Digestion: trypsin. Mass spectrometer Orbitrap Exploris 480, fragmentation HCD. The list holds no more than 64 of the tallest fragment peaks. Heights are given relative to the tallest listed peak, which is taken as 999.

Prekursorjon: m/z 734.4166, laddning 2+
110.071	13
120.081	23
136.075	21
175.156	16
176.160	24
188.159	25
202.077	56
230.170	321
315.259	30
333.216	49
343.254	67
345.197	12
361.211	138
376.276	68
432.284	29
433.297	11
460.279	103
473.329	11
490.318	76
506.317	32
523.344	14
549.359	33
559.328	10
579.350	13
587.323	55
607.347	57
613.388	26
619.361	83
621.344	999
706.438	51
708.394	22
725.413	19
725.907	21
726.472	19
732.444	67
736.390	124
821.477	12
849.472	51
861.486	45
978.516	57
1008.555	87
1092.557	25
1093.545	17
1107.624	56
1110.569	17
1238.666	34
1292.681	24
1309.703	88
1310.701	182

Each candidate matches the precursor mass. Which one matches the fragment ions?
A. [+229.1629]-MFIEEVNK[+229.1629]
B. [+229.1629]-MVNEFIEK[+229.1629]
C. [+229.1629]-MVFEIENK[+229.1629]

Candidate C, [+229.1629]-MVFEIENK[+229.1629]. Matched b and y ions per candidate: 6 for A, 6 for B and 14 for C.

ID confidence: 0.99
Annotation: {"imm. F": 120.081, "cleaved tag": 230.170, "a1": 333.216, "b1": 361.211, "y1": 376.276, "a2": 432.284, "b2": 460.279, "y2": 490.318, "a3": 579.350, "b3": 607.347, "y3": 619.361, "a4": 708.394, "p-H2O++": 725.413, "p-NH3++": 725.907, "y4": 732.444, "b4": 736.390, "a5": 821.477, "b5": 849.472, "y5": 861.486, "b6": 978.516, "y6": 1008.555, "b7": 1092.557, "y7": 1107.624}